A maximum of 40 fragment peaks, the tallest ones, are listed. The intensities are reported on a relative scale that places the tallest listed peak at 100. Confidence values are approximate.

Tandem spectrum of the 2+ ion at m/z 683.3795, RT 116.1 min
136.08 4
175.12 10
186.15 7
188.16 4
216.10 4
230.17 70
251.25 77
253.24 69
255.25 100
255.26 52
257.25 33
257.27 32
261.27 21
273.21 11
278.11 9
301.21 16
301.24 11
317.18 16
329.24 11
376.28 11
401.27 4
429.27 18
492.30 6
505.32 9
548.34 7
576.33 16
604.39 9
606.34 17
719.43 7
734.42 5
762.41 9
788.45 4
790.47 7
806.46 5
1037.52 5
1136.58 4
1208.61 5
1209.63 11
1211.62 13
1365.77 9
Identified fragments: 175.12 -> y1 +R | 1037.52 -> y8 | 329.24 -> b1 +(tmt)-V | 492.30 -> b2 +Y | 606.34 -> b3 +N | 719.43 -> b4 +I | 806.46 -> b5 +S | 788.45 -> b5-H2O | 301.24 -> a1 | 136.08 -> imm Y | 230.17 -> tag ion
Peptide call: (tmt)-VYNISQWAR [90%]
Share of listed intensity explained: 20% | Observed mass: 1364.744 Da | Order not shown by the fragments: Q6-A8

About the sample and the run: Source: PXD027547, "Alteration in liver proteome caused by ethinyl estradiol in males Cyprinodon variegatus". Taxonomy: Cyprinodon variegatus. Conditions of this sample: run type: fraction series; material: liver; sex: male; TMT mix: 5 ethinyl estradiol 100 ng/L pools and 5 solvent control (DMSO) pools; time: 7 days exposure. Digestion was done with trypsin. The instrument in this experiment was LTQ Orbitrap Elite.